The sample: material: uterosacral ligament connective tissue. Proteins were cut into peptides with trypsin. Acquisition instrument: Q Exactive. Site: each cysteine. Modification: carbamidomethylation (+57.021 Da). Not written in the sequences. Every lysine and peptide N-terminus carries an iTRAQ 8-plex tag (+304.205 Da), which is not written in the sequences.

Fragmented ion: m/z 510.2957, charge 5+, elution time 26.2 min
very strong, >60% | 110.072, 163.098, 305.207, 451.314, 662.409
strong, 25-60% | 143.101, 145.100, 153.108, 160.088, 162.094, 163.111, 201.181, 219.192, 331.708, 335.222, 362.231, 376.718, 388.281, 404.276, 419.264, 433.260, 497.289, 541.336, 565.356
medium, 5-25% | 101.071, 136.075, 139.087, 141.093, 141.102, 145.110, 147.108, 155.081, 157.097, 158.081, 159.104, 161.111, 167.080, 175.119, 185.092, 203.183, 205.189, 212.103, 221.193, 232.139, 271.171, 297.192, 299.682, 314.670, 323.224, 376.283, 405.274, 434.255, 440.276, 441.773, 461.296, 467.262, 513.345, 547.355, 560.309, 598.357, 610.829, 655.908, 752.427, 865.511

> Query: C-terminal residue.
It is lysine (K).

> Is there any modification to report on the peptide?
The answer is no.

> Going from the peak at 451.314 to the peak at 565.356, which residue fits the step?
The difference is 114.042, which corresponds to asparagine (N), residue mass 114.043.

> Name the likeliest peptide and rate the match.
VHGPGIQSGTTNKPNK
Conf.: 90%

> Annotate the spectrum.
101.071 Imm-Q, 110.072 Imm-H, 212.103 GPG internal, 271.171 b2++, 299.682 b3++, 305.207 tag ion, 331.708 y3++, 376.283 a1+, 376.718 b5++, 404.276 b1+, 433.260 b6++, 451.314 y1+, 497.289 b7++, 513.345 a2+, 541.336 b2+, 560.309 b9-H2O++, 565.356 y2+, 598.357 b3+, 610.829 b10-H2O++, 662.409 y3+, 752.427 b5+, 865.511 b6+

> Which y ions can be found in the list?
y1, y2 and y3.

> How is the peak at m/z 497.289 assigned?
mz=497.289; ion=b7++; description=the first 7 residues (VHGPGIQ), charge 2+

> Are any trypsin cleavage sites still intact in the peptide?
No missed cleavages.